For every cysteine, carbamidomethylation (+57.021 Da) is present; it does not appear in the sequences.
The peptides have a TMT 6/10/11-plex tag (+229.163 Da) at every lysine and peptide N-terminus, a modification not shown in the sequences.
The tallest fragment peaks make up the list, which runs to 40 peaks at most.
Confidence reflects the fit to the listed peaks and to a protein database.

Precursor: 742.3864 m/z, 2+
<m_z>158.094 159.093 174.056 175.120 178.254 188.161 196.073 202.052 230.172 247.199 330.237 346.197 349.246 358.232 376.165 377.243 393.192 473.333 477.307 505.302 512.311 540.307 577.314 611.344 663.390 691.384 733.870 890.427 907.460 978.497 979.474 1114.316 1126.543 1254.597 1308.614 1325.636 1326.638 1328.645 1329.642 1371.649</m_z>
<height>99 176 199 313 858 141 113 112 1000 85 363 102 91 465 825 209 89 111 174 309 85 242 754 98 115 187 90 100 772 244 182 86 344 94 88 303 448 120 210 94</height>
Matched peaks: 175.120: y1 | 393.192: y2 | 577.314: y4 | 979.474: y7 | 1126.543: y8 | 358.232: b1 | 505.302: b2 | 691.384: b3 | 907.460: b5 | 978.497: b6 | 158.094: y1-NH3 | 376.165: y2-NH3 | 890.427: b5-NH3 | 330.237: a1 | 477.307: a2 | 663.390: a3 | 733.870: parent-NH3^2+ | 159.093: immonium W | 230.172: whole tag
Best match: QFWTDAIW[Dioxidation]R
Probability: 90%
Elemental formula: C67[13C]4H99N16[15N]O18 | Precursor mass error: +8.3 ppm | Explained intensity: 63% | Protein: Iron-sulfur cluster carrier protein (Dhaf_1985, B8FRB0) | Taxon: Desulfitobacterium hafniense | Measured neutral mass: 1482.758 Da | Stretches of unproven order: T4-D5

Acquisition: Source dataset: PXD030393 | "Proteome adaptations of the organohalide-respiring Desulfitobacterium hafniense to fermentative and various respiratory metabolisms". The biological source of the sample is Desulfitobacterium hafniense DCB-2. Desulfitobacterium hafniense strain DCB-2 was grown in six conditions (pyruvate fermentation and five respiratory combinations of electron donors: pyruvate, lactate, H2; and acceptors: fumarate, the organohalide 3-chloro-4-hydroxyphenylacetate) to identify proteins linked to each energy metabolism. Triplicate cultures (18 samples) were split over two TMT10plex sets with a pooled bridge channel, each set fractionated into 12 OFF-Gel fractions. Experimental condition: strain: DCB-2; material: cells; extract: OFF-Gel peptide fraction; fraction: 05. Proteolytic enzyme: trypsin. The peptide ions were fragmented by HCD; the mass spectrometer was Orbitrap Fusion Lumos.